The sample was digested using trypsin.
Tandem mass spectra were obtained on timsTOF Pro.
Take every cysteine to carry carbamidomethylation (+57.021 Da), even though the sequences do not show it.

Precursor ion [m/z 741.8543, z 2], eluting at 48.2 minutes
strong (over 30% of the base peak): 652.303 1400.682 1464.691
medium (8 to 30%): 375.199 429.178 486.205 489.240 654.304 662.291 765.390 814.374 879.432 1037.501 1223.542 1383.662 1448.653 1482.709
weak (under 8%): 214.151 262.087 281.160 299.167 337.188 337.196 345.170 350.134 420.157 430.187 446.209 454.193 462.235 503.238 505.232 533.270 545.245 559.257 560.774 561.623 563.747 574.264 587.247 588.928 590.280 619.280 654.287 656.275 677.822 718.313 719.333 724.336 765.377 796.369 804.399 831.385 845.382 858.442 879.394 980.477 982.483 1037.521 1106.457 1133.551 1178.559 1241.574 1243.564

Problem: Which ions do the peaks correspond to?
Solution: {"375.199": "y3", "489.240": "y4", "652.303": "y5", "765.390": "y6", "879.432": "y7", "980.477": "y8", "1037.501": "y9", "1241.574": "y11", "677.822": "y12 2+", "299.167": "b3", "446.209": "b4", "718.313": "b7", "1223.542": "y11-H2O", "281.160": "b3-H2O", "429.178": "b4-NH3", "486.205": "b5-NH3", "587.247": "b6-NH3", "814.374": "b8-NH3", "214.151": "a2", "262.087": "internal-GM[+15.9949]G", "420.157": "internal-M[+15.9949]GTN", "462.235": "internal-IYNA"}

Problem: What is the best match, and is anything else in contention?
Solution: QLGM[+15.9949]GTNIYNAER
Conf.: 0.99

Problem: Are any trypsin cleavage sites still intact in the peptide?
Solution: The peptide contains none.

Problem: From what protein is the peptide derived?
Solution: Plasma membrane ATPase 1 (pma1, P09627), residues 569 to 581.